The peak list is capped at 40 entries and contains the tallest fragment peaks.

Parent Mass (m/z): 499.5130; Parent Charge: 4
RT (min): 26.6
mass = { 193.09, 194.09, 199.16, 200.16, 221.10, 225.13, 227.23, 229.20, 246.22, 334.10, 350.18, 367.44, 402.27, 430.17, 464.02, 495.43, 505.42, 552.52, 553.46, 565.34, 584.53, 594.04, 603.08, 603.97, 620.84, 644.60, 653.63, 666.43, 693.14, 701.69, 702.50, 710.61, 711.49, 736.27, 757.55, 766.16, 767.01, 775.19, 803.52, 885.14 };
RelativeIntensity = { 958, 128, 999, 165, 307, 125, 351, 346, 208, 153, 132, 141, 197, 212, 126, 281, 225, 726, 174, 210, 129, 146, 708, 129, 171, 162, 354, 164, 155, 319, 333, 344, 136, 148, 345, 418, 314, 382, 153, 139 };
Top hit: IIGYENTTNGEHHVALVK (confident, 99%)
Theoretical neutral mass: 1994.0221 Da
Error: +0.4 ppm
Matched intensity: 46%
Backbone bonds with an ion: 10 of 17
Precursor neutral mass: 1994.023 Da
Stretches of unproven order: G3-Y4, N9-E11, H13-V14, A15-L16, V17-K18
What each peak is: a2 (199.16); b2 (227.23); y2 (246.22); y7^2+ or y11^3+ (402.27); y4 (430.17); y10^2+ (552.52); y11-H2O^2+ (594.04); y11^2+ (603.08); y12-H2O^2+ (644.60); y12^2+ (653.63); y6 (666.43); y13^2+ (710.61); y14^2+ (775.19); y7 (803.52); y16^2+ (885.14)

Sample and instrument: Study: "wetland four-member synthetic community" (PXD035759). Protein digestion was performed with trypsin. Tandem mass spectra were obtained on LTQ Orbitrap Elite by means of HCD fragmentation. The fragment scans are low resolution (about ±0.5 m/z).